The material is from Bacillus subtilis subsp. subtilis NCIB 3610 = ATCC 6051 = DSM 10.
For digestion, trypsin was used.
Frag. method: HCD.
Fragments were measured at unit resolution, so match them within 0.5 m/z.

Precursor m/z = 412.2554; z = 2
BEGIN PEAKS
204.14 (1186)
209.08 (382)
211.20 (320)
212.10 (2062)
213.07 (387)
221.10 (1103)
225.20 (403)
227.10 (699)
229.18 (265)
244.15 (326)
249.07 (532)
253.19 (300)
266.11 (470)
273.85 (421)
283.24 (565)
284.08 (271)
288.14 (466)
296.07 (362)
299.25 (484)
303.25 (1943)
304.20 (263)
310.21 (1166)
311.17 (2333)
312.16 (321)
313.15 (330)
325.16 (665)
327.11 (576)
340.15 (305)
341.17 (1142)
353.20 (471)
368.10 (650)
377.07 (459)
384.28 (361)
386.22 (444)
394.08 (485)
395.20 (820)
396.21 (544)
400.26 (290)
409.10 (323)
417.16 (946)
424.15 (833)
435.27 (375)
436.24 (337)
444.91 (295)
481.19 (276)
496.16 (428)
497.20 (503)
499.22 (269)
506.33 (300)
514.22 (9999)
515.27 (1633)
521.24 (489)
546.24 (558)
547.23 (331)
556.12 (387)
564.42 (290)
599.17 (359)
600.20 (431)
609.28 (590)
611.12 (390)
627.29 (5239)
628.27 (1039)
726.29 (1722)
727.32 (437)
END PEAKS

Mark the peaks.
  204.14 y2 +GK
  303.25 y3 +V
  417.16 y4 +N
  514.22 y5 +P
  627.29 y6 +I
  726.29 y7 +V
  310.21 b3 +PVI
  521.24 b5 +PN
  515.27 y5 isotope
  628.27 y6 isotope
  727.32 y7 isotope

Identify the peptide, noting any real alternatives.
PVIPNVGK
Confidence: secure